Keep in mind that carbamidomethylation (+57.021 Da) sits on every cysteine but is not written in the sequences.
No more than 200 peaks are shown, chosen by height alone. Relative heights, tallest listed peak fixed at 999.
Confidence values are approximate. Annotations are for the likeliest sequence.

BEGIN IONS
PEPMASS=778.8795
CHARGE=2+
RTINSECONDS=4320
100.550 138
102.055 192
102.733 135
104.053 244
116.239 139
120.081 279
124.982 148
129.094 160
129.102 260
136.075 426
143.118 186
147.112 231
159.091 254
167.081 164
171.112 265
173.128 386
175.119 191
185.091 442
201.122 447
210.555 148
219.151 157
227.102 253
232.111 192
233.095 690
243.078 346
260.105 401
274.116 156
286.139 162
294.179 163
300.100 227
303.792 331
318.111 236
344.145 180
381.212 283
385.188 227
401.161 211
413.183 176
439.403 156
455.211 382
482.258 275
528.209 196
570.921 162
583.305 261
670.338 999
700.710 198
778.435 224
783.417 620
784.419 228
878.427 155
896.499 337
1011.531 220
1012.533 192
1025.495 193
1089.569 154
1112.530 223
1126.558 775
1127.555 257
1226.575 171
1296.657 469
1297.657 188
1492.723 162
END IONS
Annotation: 147.112 y1+, 294.179 y2+, 381.212 y3+, 482.258 y4+, 583.305 y5+, 670.338 y6+, 783.417 y7+, 896.499 y8+, 1011.531 y9+, 1126.558 y10+, 1296.657 y12+, 318.111 b3+, 129.102 y1-H2O+, 243.078 b2-H2O+, 300.100 b3-H2O+, 413.183 b4-H2O+, 528.209 b5-H2O+, 102.055 a1+, 233.095 a2+, 143.118 internal-GL-CO, 171.112 internal-GL, 173.128 internal-LS-CO, 201.122 internal-LS, 286.139 internal-GLD, 344.145 internal-LDD, 104.053 imm. M, 120.081 imm. F, 784.419 y7+ isotope, 1012.533 y9+ isotope, 1127.555 y10+ isotope, 1297.657 y12+ isotope
Call: EMGLDDLLSTTSFK
Probability: 99%
Other possibilities: none in contention
Modified residues: none
Precursor error: +0.3 ppm
Bonds covered: 12 of 13
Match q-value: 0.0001
Source protein: Uncharacterized protein LOC116301762 (LOC116301762, A0A6P8IJX0)
Peptide ends: one end was not made by the enzyme
Order not shown by the fragments: E1-M2

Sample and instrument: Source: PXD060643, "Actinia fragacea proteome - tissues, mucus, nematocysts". Species sampled: Actinia fragacea. The digest was prepared with trypsin. Measured on Q Exactive HF (HCD).